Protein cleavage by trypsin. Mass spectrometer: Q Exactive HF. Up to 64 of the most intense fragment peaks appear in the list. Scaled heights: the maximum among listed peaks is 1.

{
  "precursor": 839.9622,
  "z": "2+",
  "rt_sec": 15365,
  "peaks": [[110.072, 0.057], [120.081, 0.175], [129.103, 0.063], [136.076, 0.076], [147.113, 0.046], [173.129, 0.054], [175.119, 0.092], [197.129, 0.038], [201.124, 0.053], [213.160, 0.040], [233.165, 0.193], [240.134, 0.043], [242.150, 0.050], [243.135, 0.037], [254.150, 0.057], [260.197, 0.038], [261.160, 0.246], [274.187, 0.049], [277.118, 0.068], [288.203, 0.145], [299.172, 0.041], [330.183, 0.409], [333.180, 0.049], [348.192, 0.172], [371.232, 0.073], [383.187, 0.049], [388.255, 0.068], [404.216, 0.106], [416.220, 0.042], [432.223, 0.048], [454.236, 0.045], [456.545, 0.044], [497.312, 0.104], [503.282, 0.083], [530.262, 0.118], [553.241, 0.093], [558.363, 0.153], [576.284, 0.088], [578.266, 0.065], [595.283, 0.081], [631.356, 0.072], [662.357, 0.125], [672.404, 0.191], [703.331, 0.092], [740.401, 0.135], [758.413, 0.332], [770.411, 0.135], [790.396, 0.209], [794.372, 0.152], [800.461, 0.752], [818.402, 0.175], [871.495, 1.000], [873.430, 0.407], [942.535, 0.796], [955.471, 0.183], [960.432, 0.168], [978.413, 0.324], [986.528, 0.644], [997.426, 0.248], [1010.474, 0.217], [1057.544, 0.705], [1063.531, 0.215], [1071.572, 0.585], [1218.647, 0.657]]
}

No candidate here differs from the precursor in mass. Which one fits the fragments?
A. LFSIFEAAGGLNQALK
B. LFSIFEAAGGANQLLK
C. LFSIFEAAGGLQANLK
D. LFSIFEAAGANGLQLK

D fits best.

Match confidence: high, 99%
Assignments: y1 at 147.113 | y2 at 260.197 | y3 at 388.255 | y5 at 558.363 | y6 at 672.404 | y8 at 800.461 | y9 at 871.495 | y10 at 942.535 | y11 at 1071.572 | y12 at 1218.647 | b2 at 261.160 | b3 at 348.192 | y1-H2O at 129.103 | y3-NH3 at 371.232 | b3-H2O at 330.183 | a2 at 233.165 | internal-SI-CO at 173.129 | internal-SI at 201.124 | internal-LQ at 242.150 | internal-FE at 277.118 | internal-GLQ at 299.172 | imm. F at 120.081